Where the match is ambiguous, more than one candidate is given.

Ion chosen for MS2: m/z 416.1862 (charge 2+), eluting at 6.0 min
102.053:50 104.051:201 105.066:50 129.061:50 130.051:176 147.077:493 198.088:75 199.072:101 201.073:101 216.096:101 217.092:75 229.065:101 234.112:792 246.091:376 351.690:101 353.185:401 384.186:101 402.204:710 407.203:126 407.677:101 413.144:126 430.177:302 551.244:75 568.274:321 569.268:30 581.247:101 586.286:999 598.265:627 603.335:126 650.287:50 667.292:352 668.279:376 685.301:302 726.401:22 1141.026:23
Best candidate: MNPSPASQ
Confidence: 99%
Modifications: none; Calculated mass: 830.3593 Da; Matched intensity: 87%; Bonds covered: 4 of 7; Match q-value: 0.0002; Neutral mass: 830.358 Da; Order taken from the database: M1-N2, P3-S4, P5-A6
Fragment assignments: 104.051 (immonium M), 130.051 (y1-NH3), 147.077 (y1), 216.096 (y2-H2O), 229.065 (b2-NH3), 234.112 (y2), 246.091 (b2), 353.185 (int(PSPA)), 384.186 (y4-H2O), 402.204 (y4), 407.677 (precursor-NH3++), 413.144 (b4-NH3), 430.177 (b4), 568.274 (y6-H2O), 569.268 (y6-NH3), 581.247 (b6-NH3), 586.286 (y6), 598.265 (b6), 667.292 (b7-H2O), 668.279 (b7-NH3), 685.301 (b7)

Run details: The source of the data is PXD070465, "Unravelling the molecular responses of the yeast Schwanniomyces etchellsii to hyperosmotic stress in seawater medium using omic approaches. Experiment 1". Sample conditions: organism: Schwanniomyces etchellsii; strain: CECT 11406; material: yeast cells. Proteolysis was carried out with trypsin. Tandem mass spectra were obtained on TripleTOF 6600+.